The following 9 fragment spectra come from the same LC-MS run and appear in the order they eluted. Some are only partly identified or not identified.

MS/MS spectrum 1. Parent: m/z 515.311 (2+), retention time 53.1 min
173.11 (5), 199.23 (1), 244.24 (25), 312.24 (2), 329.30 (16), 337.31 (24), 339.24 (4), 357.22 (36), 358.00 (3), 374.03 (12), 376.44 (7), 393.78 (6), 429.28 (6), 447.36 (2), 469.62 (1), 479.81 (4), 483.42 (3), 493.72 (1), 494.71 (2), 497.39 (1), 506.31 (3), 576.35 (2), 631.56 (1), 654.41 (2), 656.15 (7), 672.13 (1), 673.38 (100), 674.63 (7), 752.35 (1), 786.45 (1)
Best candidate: TAALPEAK[+229.1629] [99%]
Mods: a TMT 6/10/11-plex tag on K8
Fragment annotation: [(376.44, "y1"), (447.36, "y2"), (576.35, "y3"), (673.38, "y4"), (337.31, "y4^2"), (393.78, "y5^2"), (173.11, "b2"), (244.24, "b3"), (357.22, "b4"), (654.41, "b7"), (339.24, "b4-H2O"), (329.30, "a4"), (506.31, "parent-H2O^2")]

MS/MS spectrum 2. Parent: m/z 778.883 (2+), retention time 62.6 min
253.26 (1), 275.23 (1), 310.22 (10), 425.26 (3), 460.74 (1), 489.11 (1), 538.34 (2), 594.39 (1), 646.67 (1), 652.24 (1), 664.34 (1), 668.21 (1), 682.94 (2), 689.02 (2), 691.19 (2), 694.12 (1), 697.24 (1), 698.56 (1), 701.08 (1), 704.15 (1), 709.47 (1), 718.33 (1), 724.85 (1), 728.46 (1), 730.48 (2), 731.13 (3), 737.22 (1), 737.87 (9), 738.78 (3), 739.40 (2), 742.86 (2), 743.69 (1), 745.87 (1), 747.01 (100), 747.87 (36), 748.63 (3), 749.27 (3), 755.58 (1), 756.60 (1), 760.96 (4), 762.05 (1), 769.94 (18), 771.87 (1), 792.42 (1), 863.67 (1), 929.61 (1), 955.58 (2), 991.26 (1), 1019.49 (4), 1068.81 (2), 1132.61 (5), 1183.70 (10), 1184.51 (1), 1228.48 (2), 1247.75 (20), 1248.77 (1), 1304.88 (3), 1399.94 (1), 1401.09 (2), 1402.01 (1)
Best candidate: [+229.1629]-GM[+15.9949]EQTAGVIDGPH [99%]
Mods: a TMT 6/10/11-plex tag on the N-terminus and oxidation on M2
Specificity: one end was not made by the enzyme
Fragment annotation: [(310.22, "y3"), (425.26, "y4"), (1019.49, "b8"), (1132.61, "b9"), (1247.75, "b10"), (1304.88, "b11"), (769.94, "parent-H2O^2"), (1248.77, "b10 iso1")]

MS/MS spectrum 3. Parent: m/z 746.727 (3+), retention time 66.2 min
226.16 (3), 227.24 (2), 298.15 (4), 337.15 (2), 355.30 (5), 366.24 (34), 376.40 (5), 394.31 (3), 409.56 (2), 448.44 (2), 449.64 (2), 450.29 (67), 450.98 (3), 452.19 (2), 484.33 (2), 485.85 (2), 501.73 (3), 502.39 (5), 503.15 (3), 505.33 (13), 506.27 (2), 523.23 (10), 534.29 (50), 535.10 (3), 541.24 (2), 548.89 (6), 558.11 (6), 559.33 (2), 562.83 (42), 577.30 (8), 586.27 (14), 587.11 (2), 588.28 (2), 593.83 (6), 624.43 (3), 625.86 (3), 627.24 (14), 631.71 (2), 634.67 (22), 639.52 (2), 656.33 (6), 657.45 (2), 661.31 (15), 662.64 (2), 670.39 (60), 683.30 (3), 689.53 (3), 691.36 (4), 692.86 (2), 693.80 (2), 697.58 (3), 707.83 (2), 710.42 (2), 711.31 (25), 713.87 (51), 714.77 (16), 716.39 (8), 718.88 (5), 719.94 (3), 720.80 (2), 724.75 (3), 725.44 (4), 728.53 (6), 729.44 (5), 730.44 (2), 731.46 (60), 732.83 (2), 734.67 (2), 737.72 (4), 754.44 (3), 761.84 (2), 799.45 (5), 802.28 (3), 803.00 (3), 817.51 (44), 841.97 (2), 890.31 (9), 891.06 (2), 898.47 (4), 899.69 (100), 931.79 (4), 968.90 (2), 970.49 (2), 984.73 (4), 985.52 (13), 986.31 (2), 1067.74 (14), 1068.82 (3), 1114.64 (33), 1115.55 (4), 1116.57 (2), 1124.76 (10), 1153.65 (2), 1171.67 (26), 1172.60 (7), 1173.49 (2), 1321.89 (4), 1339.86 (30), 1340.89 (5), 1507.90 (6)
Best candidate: [+229.1629]-QTEQTPAEGPAPAPEEK[+229.1629] [99%]
Mods: a TMT 6/10/11-plex tag on the N-terminus and a TMT 6/10/11-plex tag on K17
Specificity: one end was not made by the enzyme
Fragment annotation: [(376.40, "y1"), (505.33, "y2"), (731.46, "y4"), (366.24, "y4^2"), (899.69, "y6"), (450.29, "y6^2"), (970.49, "y7"), (1067.74, "y8"), (534.29, "y8^2"), (1124.76, "y9"), (562.83, "y9^2"), (627.24, "y10^2"), (711.31, "y12^2"), (890.31, "y15^2"), (716.39, "b4"), (817.51, "b5"), (985.52, "b7"), (1114.64, "b8"), (558.11, "b8^2"), (1171.67, "b9"), (586.27, "b9^2"), (1339.86, "b11"), (670.39, "b11^2"), (1507.90, "b13"), (754.44, "b13^2"), (803.00, "b14^2"), (799.45, "b5-H2O"), (1153.65, "b9-H2O"), (577.30, "b9-H2O^2"), (661.31, "b11-H2O^2"), (634.67, "y3 or b10^2"), (506.27, "y2 iso1"), (1068.82, "y8 iso1"), (1115.55, "b8 iso1"), (1172.60, "b9 iso1"), (1340.89, "b11 iso1")]

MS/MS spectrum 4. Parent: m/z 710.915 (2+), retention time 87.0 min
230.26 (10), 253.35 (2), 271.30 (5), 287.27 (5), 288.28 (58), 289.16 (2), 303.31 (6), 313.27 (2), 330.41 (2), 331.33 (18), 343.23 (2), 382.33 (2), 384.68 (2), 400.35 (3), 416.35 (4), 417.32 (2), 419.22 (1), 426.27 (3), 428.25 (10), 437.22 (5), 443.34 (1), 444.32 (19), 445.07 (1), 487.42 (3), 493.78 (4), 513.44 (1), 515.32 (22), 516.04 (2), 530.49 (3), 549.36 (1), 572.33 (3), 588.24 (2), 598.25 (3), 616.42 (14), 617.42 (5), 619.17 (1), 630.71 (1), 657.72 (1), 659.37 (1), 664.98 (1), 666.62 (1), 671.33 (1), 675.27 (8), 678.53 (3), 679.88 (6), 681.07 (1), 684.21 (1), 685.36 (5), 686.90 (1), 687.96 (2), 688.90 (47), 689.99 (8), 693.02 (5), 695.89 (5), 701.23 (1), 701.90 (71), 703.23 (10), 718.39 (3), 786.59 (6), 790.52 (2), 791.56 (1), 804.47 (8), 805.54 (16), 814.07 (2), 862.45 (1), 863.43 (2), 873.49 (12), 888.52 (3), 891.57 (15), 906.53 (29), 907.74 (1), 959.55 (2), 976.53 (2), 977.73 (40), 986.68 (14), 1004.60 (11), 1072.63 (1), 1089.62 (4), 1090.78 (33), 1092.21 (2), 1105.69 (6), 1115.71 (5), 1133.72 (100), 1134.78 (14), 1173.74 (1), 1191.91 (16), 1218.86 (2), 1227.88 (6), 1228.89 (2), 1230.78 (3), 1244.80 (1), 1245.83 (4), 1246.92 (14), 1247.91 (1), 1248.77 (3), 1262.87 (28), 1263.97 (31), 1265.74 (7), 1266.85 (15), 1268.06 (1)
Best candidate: [+229.1629]-TLATSTSLEIR [99%]
Mods: a TMT 6/10/11-plex tag on the N-terminus
Specificity: one end was not made by the enzyme
Fragment annotation: [(288.28, "y2"), (417.32, "y3"), (530.49, "y4"), (718.39, "y6"), (805.54, "y7"), (906.53, "y8"), (977.73, "y9"), (1090.78, "y10"), (331.33, "b1"), (444.32, "b2"), (515.32, "b3"), (616.42, "b4"), (804.47, "b6"), (891.57, "b7"), (1004.60, "b8"), (1133.72, "b9"), (1246.92, "b10"), (271.30, "y2-NH3"), (400.35, "y3-NH3"), (888.52, "y8-H2O"), (426.27, "b2-H2O"), (786.59, "b6-H2O"), (873.49, "b7-H2O"), (986.68, "b8-H2O"), (1115.71, "b9-H2O"), (303.31, "a1"), (416.35, "a2"), (487.42, "a3"), (1105.69, "a9"), (1218.86, "a10"), (701.90, "parent-H2O^2"), (1134.78, "b9 iso1"), (1247.91, "b10 iso1")]

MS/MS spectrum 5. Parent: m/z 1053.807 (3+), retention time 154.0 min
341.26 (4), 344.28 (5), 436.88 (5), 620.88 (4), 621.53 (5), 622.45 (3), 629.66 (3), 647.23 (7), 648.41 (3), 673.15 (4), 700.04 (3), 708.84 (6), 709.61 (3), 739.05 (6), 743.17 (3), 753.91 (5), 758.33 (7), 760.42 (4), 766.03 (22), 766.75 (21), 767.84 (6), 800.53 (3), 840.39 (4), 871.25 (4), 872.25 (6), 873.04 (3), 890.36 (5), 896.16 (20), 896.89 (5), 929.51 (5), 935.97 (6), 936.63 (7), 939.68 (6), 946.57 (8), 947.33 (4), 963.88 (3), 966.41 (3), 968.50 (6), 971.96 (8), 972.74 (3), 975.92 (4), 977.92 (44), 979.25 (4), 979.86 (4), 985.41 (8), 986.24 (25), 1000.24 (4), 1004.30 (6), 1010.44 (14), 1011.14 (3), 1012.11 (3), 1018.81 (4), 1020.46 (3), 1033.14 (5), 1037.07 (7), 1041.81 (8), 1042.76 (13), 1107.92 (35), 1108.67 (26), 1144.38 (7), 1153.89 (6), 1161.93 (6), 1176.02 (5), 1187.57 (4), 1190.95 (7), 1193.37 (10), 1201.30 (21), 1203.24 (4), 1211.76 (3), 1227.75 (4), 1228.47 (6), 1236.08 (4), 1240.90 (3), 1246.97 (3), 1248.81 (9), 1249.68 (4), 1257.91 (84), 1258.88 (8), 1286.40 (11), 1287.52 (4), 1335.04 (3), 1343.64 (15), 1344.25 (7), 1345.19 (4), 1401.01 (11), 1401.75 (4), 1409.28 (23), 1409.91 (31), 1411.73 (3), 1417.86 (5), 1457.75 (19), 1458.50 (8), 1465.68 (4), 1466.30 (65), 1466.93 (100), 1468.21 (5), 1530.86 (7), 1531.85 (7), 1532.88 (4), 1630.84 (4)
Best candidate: [+229.1629]-LYDHLFMHEDPNEVEDWLGDMNPN [99%]
Mods: a TMT 6/10/11-plex tag on the N-terminus
Specificity: one end was not made by the enzyme
Fragment annotation: [(344.28, "y3"), (647.23, "y6"), (760.42, "y7"), (946.57, "y8"), (1409.28, "y23^2"), (758.33, "b4"), (1286.40, "b8"), (1530.86, "b10"), (766.03, "b10^2"), (935.97, "b13^2"), (985.41, "b14^2"), (1107.92, "b16^2"), (896.16, "b20^3"), (1465.68, "b22^2"), (977.92, "b22^3"), (648.41, "y6 iso1"), (1287.52, "b8 iso1"), (1531.85, "b10 iso1")]

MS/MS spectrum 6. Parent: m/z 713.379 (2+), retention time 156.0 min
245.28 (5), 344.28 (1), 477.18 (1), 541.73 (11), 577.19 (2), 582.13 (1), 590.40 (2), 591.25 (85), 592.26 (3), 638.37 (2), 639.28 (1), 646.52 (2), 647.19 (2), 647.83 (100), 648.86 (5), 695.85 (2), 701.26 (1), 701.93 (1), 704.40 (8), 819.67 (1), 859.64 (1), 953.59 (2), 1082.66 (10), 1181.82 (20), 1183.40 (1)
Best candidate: [+229.1629]-ATYDC[+57.0215]LEVLL [90%]
Mods: a TMT 6/10/11-plex tag on the N-terminus and carbamidomethylation on C5
Specificity: one end was not made by the enzyme
Fragment annotation: [(245.28, "y2"), (953.59, "b6"), (1082.66, "b7"), (1181.82, "b8"), (704.40, "parent-H2O^2")]

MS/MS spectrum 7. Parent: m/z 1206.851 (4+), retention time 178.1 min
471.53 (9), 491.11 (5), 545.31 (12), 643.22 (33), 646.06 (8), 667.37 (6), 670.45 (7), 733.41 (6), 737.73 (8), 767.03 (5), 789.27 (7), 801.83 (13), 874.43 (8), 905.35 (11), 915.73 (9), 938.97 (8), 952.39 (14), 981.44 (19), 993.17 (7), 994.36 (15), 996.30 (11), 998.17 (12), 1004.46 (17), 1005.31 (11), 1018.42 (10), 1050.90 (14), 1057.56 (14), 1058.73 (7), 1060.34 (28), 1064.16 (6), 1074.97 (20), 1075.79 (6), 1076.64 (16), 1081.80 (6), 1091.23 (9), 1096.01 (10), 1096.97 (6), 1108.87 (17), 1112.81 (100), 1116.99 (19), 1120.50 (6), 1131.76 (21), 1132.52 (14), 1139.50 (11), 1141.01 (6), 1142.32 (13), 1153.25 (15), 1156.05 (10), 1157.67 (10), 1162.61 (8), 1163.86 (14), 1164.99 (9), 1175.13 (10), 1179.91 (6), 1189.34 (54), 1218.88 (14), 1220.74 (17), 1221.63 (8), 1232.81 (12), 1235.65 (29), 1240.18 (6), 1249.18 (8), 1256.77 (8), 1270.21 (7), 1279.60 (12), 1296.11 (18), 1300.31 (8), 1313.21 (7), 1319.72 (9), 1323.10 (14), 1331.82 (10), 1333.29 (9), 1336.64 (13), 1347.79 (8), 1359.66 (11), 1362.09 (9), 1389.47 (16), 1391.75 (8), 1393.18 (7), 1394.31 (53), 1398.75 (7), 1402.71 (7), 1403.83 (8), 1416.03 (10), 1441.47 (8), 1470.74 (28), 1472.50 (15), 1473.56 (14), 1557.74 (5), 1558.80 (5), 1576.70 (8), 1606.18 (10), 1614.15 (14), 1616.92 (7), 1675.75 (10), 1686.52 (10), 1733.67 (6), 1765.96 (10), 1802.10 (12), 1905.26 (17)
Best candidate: [+229.1629]-WEEQWELENPDWAK[+229.1629]DPIPELFDGHAIVDFVDPEIER at M+2 [80%]
Fragment annotation: [(643.22, "y5"), (1004.46, "y8"), (1331.82, "y11"), (1402.71, "y12"), (1050.90, "y18^2"), (733.41, "y19^3"), (1156.05, "y20^2"), (1675.75, "y27^2"), (545.31, "b2"), (1359.66, "b8"), (1256.77, "b16^2"), (1313.21, "b17^2"), (1362.09, "b18^2"), (1614.15, "b22^2"), (1394.31, "b31^3"), (1005.31, "y8 iso1"), (1403.83, "y12 iso1")]

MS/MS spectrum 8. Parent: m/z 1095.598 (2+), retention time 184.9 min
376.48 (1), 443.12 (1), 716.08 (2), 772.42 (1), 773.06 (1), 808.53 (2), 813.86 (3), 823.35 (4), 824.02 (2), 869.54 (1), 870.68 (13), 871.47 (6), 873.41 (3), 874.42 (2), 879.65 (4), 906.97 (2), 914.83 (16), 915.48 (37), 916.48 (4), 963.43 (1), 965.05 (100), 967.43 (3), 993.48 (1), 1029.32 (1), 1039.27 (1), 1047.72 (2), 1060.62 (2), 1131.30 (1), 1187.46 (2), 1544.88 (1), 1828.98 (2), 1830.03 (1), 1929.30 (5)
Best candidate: [+229.1629]-NVTTDISQNDILTLAVPF [60%]
Fragment annotation: [(914.83, "y17-H2O^2 or b15^2")]

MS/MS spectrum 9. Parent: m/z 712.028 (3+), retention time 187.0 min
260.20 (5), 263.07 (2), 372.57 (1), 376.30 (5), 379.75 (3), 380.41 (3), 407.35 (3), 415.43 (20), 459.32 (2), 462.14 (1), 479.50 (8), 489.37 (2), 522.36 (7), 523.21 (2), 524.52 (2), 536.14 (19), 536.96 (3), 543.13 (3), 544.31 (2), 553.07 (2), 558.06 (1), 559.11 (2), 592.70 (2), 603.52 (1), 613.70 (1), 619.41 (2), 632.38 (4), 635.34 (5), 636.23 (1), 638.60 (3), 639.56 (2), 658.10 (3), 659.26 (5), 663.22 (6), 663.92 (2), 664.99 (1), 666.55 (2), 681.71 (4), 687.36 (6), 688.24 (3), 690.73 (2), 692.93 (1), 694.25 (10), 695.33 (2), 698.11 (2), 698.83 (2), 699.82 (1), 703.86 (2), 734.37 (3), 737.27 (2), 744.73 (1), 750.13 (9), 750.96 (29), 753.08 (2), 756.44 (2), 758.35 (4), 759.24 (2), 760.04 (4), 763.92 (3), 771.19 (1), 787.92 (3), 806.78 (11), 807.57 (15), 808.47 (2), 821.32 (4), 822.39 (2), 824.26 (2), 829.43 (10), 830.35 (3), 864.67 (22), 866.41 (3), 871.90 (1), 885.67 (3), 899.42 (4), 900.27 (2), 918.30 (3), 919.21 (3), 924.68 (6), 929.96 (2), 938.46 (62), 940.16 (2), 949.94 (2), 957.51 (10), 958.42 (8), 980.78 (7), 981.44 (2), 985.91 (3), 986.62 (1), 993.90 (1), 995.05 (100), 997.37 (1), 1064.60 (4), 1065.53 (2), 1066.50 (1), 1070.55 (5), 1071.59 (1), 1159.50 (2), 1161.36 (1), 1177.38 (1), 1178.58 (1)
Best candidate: [+229.1629]-NDVEAAQIDQWLDFIQ [90%]
Mods: a TMT 6/10/11-plex tag on the N-terminus
Specificity: one end was not made by the enzyme
Fragment annotation: [(260.20, "y2"), (407.35, "y3"), (522.36, "y4"), (635.34, "y5"), (1064.60, "y8"), (687.36, "b4"), (758.35, "b5"), (829.43, "b6"), (415.43, "b6^2"), (957.51, "b7"), (1070.55, "b8"), (536.14, "b8^2"), (750.13, "b11^2"), (806.78, "b12^2"), (864.67, "b13^2"), (938.46, "b14^2"), (523.21, "y4 iso1"), (636.23, "y5 iso1"), (688.24, "b4 iso1"), (759.24, "b5 iso1"), (830.35, "b6 iso1"), (1065.53, "y8 iso1"), (1071.59, "b8 iso1")]

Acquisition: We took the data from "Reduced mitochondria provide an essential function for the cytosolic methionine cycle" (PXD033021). Species of origin: Paratrimastix pyriformis. Conditions of this sample: material: cells; tmt channels: differential centrifugation subcellular fractions (LOPIT). Enzyme: trypsin. Mass spectrometer Orbitrap Fusion, fragmentation CID. Low-resolution MS/MS; allow 0.5 m/z on fragment masses.